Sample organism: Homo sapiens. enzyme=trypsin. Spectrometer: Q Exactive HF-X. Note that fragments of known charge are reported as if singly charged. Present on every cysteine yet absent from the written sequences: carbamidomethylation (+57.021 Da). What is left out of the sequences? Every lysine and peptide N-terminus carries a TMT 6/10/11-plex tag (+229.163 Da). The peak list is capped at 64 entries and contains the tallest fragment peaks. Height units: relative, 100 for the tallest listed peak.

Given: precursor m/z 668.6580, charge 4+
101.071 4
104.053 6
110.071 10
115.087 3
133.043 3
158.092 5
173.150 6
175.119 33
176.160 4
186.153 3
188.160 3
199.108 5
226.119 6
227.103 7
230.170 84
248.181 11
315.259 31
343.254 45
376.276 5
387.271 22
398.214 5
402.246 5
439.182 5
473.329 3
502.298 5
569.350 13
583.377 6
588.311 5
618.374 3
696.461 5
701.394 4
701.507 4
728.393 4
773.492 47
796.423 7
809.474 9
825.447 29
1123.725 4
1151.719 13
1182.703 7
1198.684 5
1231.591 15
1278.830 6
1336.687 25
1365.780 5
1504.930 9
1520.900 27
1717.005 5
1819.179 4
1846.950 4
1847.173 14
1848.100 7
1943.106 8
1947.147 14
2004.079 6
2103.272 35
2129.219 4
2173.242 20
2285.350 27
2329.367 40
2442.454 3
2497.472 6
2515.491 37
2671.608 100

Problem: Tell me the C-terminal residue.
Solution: Arginine, i.e. R.

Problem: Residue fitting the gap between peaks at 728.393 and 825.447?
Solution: The two peaks differ by 97.054; this matches proline (P), residue mass 97.053.

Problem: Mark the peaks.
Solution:
y1 +R 175.119
y3 +IV 387.271
y4 +D 502.298
y6 +PE 728.393
y7 +P 825.447
y8 +K 1182.703
y11 +PQL 1520.900
y14 +PQK 2103.272
y16 +PE 2329.367
b1 +I 343.254
b3 +PE 569.350
b6 +PQK 1151.719
b10 1847.173
b14 2285.350
y1-NH3 158.092
a1 315.259
a6 1123.725
a10 1819.179
parent 2671.608
int PPED 439.182
int PQK 583.377
int KPQL 696.461
int PEPQK 809.474
imm(Q) 101.071
tag ion 230.170

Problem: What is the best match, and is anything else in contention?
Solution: {"IPEPQKPQLKPPEDIVR": 0.99}

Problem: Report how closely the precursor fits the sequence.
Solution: m/z (calc) = 668.6583; error = -0.5 ppm.